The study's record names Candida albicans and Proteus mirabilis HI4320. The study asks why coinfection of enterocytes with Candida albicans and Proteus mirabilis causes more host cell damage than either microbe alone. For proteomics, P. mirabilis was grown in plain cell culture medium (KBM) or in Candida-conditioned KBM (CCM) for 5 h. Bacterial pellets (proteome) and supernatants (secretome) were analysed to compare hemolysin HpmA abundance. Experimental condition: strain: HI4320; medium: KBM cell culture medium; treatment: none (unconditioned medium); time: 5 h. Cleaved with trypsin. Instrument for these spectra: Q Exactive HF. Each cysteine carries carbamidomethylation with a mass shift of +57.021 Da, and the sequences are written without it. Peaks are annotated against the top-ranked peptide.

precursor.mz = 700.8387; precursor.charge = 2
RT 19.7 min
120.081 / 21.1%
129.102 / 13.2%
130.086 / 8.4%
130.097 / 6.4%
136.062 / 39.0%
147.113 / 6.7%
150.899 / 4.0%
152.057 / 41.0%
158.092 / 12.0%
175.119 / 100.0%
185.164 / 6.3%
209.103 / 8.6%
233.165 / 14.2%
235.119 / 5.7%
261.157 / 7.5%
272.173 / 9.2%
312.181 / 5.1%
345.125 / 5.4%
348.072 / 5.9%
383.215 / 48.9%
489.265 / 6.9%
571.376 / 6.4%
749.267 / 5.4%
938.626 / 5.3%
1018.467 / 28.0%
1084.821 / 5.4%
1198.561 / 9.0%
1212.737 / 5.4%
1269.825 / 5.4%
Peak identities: 175.12 [y1+] | 312.18 [y2+] | 383.22 [y3+] | 1018.47 [b9+] | 158.09 [y1-NH3+] | 209.10 [internal AH]
Best hit: NVSRDDM[Oxidation]LAAHR - 90%
Modified residues: oxidation on M7; Elemental formula: C55H93N21O20S; Monoisotopic mass: 1399.6626 Da; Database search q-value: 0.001; Source protein: Phage portal protein (PMI1993, B4F0L1); Protein positions: 271-282; Order not shown by the fragments: N1-A9